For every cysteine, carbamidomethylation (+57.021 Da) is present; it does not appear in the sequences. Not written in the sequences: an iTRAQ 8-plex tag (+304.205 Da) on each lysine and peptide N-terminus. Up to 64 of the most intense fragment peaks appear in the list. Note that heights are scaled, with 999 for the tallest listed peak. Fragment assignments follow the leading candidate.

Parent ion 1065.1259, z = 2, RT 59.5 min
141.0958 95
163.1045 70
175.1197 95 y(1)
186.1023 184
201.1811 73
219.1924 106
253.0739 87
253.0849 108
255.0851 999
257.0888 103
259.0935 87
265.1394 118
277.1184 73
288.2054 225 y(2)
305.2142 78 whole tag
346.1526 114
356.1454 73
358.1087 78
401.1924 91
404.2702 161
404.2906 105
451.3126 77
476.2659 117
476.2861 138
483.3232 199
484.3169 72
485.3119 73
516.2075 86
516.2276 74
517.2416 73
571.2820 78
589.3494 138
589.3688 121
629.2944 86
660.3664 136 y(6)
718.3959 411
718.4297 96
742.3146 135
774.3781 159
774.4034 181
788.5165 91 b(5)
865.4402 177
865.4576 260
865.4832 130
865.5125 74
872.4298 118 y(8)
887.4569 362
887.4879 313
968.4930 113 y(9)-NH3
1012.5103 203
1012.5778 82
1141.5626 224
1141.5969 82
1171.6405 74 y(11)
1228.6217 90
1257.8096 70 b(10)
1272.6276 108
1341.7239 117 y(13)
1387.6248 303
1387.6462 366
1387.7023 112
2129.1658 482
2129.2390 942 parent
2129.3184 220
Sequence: VIGTLLGSVLPDGTVDIR
Match confidence: probable
Modifications: only the fixed ones
Calculated mass: 2128.2410 Da
Precursor error: -1.8 ppm
Bonds covered: 6 of 17
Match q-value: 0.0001
Protein match: Eukaryotic translation initiation factor 3 subunit F (Ahy_A10g049714, A0A444X2Q0)
Position in protein: 47-64
Taxon: Arachis hypogaea

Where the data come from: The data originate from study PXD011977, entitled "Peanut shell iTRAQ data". This one is from Arachis hypogaea. Recorded for this sample: run type: fraction series; material: shell; extract: high-pH reversed-phase peptide fraction; itraq channels: mixed treatment conditions. Peptides were produced with trypsin as the protease. These spectra were measured on TripleTOF 5600.